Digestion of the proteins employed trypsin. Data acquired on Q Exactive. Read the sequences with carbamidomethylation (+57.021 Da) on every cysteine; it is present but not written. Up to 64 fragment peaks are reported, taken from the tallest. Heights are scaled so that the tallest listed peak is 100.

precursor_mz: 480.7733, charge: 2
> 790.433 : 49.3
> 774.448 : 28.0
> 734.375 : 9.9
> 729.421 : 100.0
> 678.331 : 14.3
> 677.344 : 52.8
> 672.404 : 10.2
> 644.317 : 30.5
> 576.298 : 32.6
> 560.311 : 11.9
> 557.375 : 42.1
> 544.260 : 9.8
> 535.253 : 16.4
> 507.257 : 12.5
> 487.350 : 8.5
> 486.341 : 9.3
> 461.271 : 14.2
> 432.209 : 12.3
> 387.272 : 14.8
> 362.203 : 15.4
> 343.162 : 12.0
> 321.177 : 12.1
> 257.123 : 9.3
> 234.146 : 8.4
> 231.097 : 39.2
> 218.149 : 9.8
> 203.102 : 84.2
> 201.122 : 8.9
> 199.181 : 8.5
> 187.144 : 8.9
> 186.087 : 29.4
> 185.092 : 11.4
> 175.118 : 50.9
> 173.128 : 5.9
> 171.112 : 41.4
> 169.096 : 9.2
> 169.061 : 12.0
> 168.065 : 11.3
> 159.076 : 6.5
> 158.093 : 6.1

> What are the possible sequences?
1) AVLTDVGSAK - 99%

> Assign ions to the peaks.
b2 at 171.11; y2-NH3 at 201.12; y2 at 218.15; y4 at 362.20; y5 at 461.27; y6 at 576.30; y7 at 677.34; y8 at 790.43
Probable co-eluting peptide: TEGDAVLVR [z=2] - y1 at 175.12; b2 at 231.10; y3 at 387.27; y4 at 486.34; y5 at 557.38; y6 at 672.40; y7 at 729.42